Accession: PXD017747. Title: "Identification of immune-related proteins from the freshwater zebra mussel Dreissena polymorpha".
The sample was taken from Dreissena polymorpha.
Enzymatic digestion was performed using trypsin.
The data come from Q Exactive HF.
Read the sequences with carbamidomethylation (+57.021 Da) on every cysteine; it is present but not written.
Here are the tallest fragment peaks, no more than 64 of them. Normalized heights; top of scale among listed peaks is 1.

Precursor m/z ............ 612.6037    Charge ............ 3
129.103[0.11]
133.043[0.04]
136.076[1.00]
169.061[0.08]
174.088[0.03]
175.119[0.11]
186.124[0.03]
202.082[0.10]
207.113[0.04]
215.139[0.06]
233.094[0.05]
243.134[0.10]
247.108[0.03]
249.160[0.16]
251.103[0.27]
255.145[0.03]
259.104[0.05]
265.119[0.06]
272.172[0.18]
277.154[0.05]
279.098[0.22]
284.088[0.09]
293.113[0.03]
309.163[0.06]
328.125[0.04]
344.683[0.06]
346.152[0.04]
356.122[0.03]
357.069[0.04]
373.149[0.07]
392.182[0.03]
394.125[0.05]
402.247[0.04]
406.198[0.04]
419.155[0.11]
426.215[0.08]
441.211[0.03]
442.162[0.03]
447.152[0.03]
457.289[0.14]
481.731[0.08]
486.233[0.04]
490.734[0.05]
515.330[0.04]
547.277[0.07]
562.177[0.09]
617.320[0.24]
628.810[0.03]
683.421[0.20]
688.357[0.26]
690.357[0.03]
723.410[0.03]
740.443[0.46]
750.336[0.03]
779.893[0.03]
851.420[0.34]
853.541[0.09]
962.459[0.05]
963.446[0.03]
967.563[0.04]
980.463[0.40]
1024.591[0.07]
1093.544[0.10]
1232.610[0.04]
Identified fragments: 133.043 [imm(C(cam))], 136.076 [imm(Y)], 169.061 [b2-H2O], 175.119 [y1], 186.124 [internal-GK], 215.139 [internal-IE-CO], 243.134 [internal-IE], 249.160 [internal-YI-CO], 251.103 [internal-DY-CO], 255.145 [y2-NH3], 265.119 [internal-EY-CO], 272.172 [y2], 277.154 [internal-YI], 279.098 [internal-DY], 284.088 [b3-H2O], 293.113 [internal-EY], 309.163 [y5²⁺], 344.683 [y6²⁺], 346.152 [internal-CGK], 392.182 [internal-DYI], 394.125 [internal-DYD], 406.198 [internal-YIE], 426.215 [y7²⁺], 442.162 [internal-YDY], 447.152 [b4-H2O], 457.289 [y4], 481.731 [y8-H2O²⁺], 490.734 [y8²⁺], 547.277 [y9²⁺], 562.177 [b5-H2O], 617.320 [y5], 628.810 [y10²⁺], 688.357 [y6], 851.420 [y7], 962.459 [y8-H2O], 963.446 [y8-NH3], 980.463 [y8], 1093.544 [y9]
Plausible peptides:
1) EGDYDYIEYACGKPR (99%)
Monoisotopic mass: 1834.7832 Da | Error: +3.3 ppm | Intensity explained: 72% | Bond coverage: 9 of 14 | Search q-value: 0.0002 | Residues the ladder does not order: E1-D5, G12-K13
Likely co-fragmented peptide: NSGNIGPALNLR (2+), giving 202.082 [b2], 259.104 [b3], 373.149 [b4], 402.247 [y3], 486.233 [b5], 515.330 [y4], 683.421 [y6], 740.443 [y7], 967.563 [y9], 1024.591 [y10]